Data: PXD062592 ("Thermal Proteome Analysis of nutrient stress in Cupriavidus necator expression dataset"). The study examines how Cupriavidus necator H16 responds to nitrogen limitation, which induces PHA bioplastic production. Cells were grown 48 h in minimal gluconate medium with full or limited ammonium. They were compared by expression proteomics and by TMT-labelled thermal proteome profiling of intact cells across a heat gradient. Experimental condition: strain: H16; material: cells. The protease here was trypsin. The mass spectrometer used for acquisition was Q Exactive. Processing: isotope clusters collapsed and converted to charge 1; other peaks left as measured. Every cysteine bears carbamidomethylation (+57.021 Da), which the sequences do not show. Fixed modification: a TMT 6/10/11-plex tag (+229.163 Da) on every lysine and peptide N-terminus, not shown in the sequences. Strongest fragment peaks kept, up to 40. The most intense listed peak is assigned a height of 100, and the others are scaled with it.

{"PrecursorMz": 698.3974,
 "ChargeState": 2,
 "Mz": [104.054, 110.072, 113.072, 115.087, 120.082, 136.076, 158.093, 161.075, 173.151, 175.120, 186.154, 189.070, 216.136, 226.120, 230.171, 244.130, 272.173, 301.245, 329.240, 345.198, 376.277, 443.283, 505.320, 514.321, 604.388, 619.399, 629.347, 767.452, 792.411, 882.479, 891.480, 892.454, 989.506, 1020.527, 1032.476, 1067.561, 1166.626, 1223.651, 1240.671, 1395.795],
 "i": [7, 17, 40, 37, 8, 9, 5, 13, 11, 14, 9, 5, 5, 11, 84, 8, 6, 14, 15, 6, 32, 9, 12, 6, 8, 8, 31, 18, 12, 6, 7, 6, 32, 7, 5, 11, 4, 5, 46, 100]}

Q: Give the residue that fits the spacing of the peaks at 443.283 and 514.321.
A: The distance between the peaks is 71.038, which fits the residue mass of alanine (A), 71.037.

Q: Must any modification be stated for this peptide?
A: None to report.

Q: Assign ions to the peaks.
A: y1 +K 376.277, y2 +E 505.320, y3 +V 604.388, y4 +Y 767.452, y5 +D 882.479, y7 +NA 1067.561, b1 +V 329.240, b2 +N 443.283, b3 +A 514.321, b4 +D 629.347, b5 +Y 792.411, b6 +V 891.480, b7 +E 1020.527, a1 301.245, precursor 1395.795, immonium Y 136.076, intact tag 230.171

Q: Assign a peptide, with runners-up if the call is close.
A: VNADYVEK [near certain, 99%]

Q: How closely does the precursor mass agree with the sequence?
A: The m/z calculates to 698.3978, so the error is -0.6 ppm.